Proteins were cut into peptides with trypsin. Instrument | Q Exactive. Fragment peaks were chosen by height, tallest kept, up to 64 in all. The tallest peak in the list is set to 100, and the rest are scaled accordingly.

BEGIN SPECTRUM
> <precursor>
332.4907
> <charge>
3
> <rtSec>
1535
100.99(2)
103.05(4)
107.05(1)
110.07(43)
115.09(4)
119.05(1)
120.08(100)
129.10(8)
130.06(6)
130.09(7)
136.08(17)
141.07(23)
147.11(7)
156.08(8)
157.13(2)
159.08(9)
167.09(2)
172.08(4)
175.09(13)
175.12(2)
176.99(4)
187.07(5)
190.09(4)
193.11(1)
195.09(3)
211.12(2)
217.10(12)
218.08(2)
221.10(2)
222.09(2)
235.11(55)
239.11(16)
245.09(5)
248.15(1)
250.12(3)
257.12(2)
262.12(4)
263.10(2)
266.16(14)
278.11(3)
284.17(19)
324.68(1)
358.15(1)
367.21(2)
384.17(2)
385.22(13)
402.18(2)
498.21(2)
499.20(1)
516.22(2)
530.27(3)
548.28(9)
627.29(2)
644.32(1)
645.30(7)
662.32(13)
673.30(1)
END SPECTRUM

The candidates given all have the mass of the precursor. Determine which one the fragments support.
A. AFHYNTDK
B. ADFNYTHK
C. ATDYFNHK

Option B. Matching the b and y ions to the spectrum gives 1 for A, 6 for B and 2 for C.

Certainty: 99%
Assigned peaks:
m/z 147.11: y1
m/z 284.17: y2
m/z 385.22: y3
m/z 548.28: y4
m/z 662.32: y5
m/z 187.07: b2
m/z 129.10: y1-H2O
m/z 130.09: y1-NH3
m/z 266.16: y2-H2O
m/z 367.21: y3-H2O
m/z 530.27: y4-H2O
m/z 644.32: y5-H2O
m/z 645.30: y5-NH3
m/z 159.08: a2
m/z 211.12: TH-CO internal
m/z 221.10: TH-H2O internal
m/z 235.11: DF-CO internal
m/z 239.11: TH internal
m/z 250.12: NY-CO internal
m/z 262.12: FN internal
m/z 263.10: DF internal
m/z 278.11: NY internal
m/z 384.17: YTH-H2O internal
m/z 402.18: YTH internal
m/z 516.22: NYTH internal
m/z 110.07: immonium H
m/z 120.08: immonium F
m/z 136.08: immonium Y